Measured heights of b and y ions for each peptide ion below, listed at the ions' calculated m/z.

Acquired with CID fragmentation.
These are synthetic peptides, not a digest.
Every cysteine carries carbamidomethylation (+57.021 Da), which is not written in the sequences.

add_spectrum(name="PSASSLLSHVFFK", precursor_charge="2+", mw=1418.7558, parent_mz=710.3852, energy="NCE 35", masses=[256.129,294.181,343.161,430.193,439.250,440.730,441.250,490.264,495.792,539.308,540.318,543.277,563.798,582.824,618.343,637.332,656.361,661.859,677.377,743.393,764.409,877.493,880.452,979.521,990.577,1077.609,1126.589,1164.641,1235.678,1273.658,1322.710], heights=[4,21,12,4,2,4,48,12,2,4,27,15,12,8,73,12,19,62,38,4,100,98,25,52,29,29,40,23,15,25,4], ann=["b3+","y2+","b4+","b5+","y7++","b9++","y3+","b10++","y8++","y9++","y4+","b6+","b11++","y10++","y11++","b12++","b7+","y12++","y5+","b8+","y6+","y7+","b9+","b10+","y8+","y9+","b11+","y10+","y11+","b12+","y12+"])

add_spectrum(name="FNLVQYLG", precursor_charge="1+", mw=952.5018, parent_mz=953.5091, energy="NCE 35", masses=[375.203,474.271,480.245,579.314,602.330,692.398,765.393,806.441,878.477], heights=[2,3,6,2,9,2,38,3,100], ann=["b3+","b4+","y4+","y5+","b5+","y6+","b6+","y7+","b7+"])

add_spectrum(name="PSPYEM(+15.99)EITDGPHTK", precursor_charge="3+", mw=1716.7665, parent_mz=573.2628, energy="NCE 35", masses=[185.092,248.160,270.150,327.664,378.188,434.730,445.208,482.272,499.251,539.294,637.290,654.321,718.822,721.286,735.814,755.368,767.348,786.338,810.864,850.329,868.452,963.413,997.495,1179.487], heights=[6,2,6,1,3,2,4,8,4,10,2,8,3,5,12,34,100,5,11,17,3,3,2,2], ann=["b2+","y2+","y5++","y6++","y7++","y8++","b4+","y4+","y9++","y5+","y11++","y6+","y12++","b6+","b13++","y7+","y13++","b14++","y14++","b7+","y8+","b8+","y9+","b10+"])

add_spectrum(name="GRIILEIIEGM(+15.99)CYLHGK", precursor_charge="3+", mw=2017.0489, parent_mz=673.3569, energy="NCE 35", masses=[204.134,227.642,327.214,341.193,341.716,389.189,398.258,440.298,454.277,454.800,462.707,491.218,519.321,547.832,553.382,555.739,612.281,617.341,621.350,682.425,733.344,777.371,782.897,789.886,795.509,839.439,846.428,902.970,907.968,908.593,924.407,936.479,981.428,1037.635,1094.657,1110.471,1223.555], heights=[11,4,2,30,5,4,14,14,28,5,11,39,5,7,12,23,23,16,5,46,18,23,12,5,88,11,4,7,46,100,14,12,49,23,7,39,5], ann=["y2+","y4++","b3+","y3+","b6++","y6++","b7++","b4+","y4+","b8++","y7++","y8++","b9++","b10++","b5+","y9++","y10++","y5+","b11++","b6+","y12++","y6+","b13++","y13++","b7+","b14++","y14++","y15++","b15++","b8+","y7+","b16++","y8+","b9+","b10+","y9+","y10+"])

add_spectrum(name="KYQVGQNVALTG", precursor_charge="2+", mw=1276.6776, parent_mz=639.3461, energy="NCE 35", masses=[290.171,292.166,361.208,420.224,459.246,460.277,494.764,519.293,551.306,574.320,576.314,601.830,704.373,759.400,818.416,858.468,917.484,986.527,988.521,1101.605], heights=[5,3,3,5,1,1,4,12,33,4,5,100,9,7,3,6,18,1,21,38], ann=["y3+","b2+","y4+","b3+","b8++","y5+","b9++","b4+","b10++","y6+","b5+","b11++","b6+","y8+","b7+","y9+","b8+","y10+","b9+","b10+"])